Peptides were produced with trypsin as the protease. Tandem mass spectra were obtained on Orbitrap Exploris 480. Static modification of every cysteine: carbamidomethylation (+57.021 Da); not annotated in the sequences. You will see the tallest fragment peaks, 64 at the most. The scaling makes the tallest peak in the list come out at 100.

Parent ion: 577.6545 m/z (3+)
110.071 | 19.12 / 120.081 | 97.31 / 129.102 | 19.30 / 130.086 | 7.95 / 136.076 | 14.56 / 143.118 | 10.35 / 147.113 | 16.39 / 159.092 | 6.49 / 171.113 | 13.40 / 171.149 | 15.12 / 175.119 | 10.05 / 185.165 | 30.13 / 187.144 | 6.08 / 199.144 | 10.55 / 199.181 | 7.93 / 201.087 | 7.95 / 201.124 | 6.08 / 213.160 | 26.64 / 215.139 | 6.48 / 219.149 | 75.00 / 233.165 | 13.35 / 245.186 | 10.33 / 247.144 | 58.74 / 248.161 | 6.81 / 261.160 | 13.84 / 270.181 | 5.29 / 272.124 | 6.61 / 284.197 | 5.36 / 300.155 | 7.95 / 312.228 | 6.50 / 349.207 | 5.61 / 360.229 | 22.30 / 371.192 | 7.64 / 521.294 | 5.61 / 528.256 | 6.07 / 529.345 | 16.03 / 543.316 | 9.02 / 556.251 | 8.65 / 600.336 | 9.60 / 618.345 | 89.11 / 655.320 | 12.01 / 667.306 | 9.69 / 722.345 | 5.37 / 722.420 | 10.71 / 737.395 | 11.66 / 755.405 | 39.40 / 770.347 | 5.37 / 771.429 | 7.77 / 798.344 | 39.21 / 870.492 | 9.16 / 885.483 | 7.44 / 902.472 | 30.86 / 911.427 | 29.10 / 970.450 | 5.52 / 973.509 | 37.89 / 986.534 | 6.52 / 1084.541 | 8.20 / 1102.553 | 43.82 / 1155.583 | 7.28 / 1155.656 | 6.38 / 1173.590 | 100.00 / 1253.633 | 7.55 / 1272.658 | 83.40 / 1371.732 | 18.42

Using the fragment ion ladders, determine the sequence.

The precursor at m/z 577.6545 with charge 3+ has a neutral mass of 1729.942 Da.

The y ions, taken from the C-terminus, build up from water plus a proton (19.018):
y1 147.113: +128.095 = K
y2 248.161: +101.048 = T
y3 349.207: +101.046 = T
y5 521.294: +172.087 = possibly A + T (order not shown)
y6 618.345: +97.051 = P
y7 755.405: +137.060 = H
y8 902.472: +147.067 = F
y9 973.509: +71.037 = A
y10 1102.553: +129.044 = E
y11 1173.590: +71.037 = A
y12 1272.658: +99.068 = V
y13 1371.732: +99.074 = V
Final y -> MH+: 359.22 = residues left unassigned

b ladder from the N-terminus, baseline proton = 1.007:
b2 247.144: +246.137 = possibly F + V (order not shown)
b3 360.229: +113.085 = L/I

Reading, N- to C-terminus: [gap 246.137]LVVAEAFHP[gap 172.087]TTK (unresolved stretches are given as masses). Leu and Ile weigh the same, so both are written L.

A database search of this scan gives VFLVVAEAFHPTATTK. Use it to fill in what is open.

VF weighs 246.137, for the gap of 246.137.
TA weighs 172.085, for the gap of 172.087.
The whole peptide comes to 1729.940 Da, against 1729.942 measured.

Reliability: 99%
Peak identities:
mz,ion
1173.59,y11
120.08,imm F
618.35,y6
1272.66,y12
219.15,a2
247.14,b2
1102.55,y10
755.41,y7
973.51,y9
902.47,y8
185.17,int. LV-CO
213.16,int. LV
360.23,b3
129.10,y1-H2O
110.07,imm H
1371.73,y13
147.11,y1
171.15,int. VV-CO
261.16,int. FL
171.11,int. VA
233.17,int. FL-CO
737.40,y7-H2O
199.14,int. VV
143.12,int. VA-CO
600.34,y6-H2O
1084.54,y10-H2O
130.09,y1-NH3
201.09,int. AE
300.16,int. VAE
371.19,int. VAEA
1155.58,y11-H2O
248.16,y2
272.12,int. AEA
312.23,int. LVV
349.21,y3
521.29,y5
270.18,int. VVA